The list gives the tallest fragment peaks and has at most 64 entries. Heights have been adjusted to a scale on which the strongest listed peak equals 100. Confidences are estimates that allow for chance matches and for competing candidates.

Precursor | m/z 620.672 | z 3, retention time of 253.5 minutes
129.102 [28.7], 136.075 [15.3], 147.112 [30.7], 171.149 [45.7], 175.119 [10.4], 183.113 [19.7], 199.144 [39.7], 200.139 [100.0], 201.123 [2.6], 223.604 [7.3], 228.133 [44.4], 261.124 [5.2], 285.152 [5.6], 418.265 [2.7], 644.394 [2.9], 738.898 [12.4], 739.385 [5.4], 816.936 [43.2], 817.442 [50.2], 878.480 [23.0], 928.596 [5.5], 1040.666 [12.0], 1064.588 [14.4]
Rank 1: NLGVGFAHSVIAFEASLK 90%
Molecular formula: C86H134N22O24 | Cleavages seen: 6 of 17 | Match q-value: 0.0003 | Protein match: Adenylosuccinate lyase (purB, Q88FR7) | Species: Pseudomonas putida | Order not fixed by the main ion series: N1-L2, G5-H8, S9-E14, A15-L17
Peak identities:
y1-18: 129.102
y1: 147.112
a2: 200.139
y4-17^2: 201.123
b2: 228.133
b3: 285.152
y4: 418.265
y14^2: 738.898
y16^2: 816.936
y16^2+i: 817.442
y10: 1064.588

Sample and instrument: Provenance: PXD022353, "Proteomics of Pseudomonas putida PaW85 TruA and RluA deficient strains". The sample comes from Pseudomonas putida KT2440. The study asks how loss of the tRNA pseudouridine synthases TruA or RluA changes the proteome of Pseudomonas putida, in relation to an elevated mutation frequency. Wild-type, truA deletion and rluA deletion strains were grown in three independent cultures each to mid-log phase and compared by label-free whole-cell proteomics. The sample: strain: PaW85 (KT2440 isogenic); material: whole cells; genotype: wild type; medium: M9 glucose + casamino acids; time: mid-log phase. Protein digestion was performed with trypsin. The spectra were recorded on LTQ Orbitrap XL.